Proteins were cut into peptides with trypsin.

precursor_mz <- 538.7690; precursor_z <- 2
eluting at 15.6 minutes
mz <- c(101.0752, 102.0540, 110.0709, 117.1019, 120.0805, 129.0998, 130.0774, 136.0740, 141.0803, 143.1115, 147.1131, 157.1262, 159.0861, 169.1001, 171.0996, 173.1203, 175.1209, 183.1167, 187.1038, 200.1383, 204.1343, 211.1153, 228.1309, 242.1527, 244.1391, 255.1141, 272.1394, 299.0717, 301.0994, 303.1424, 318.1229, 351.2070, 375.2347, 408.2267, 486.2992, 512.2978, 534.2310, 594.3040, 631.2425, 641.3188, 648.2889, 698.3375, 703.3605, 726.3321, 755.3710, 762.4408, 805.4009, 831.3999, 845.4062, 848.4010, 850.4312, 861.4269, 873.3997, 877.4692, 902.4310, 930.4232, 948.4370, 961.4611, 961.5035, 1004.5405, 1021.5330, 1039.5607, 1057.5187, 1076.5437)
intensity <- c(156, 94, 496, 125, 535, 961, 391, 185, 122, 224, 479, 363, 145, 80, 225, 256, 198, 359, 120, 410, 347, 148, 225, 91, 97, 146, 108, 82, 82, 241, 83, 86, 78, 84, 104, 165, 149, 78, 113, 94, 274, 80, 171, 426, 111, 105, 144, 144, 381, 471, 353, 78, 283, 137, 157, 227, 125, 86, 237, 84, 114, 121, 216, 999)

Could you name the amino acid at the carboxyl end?
The residue is lysine (K).

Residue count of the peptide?
Residue count: 9.

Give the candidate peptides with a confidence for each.
DRPNWGFGK - very high, 99%

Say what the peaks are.
120.08 = imm. F | 147.11 = y1 | 204.13 = y2 | 244.14 = a2 | 272.14 = b2 | 351.21 = y3 | 408.23 = y4 | 594.30 = y5 | 698.34 = a6 | 726.33 = b6 | 805.40 = y7 | 845.41 = a7 | 873.40 = b7 | 902.43 = a8 | 930.42 = b8 | 961.50 = y8

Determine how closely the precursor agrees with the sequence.
The calculated value is m/z 538.7672, and the resulting error is +3.3 ppm.

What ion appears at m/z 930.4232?
Ion: b8. m/z: 930.4232. Corresponds to the first 8 residues (DRPNWGFG), charge 1+.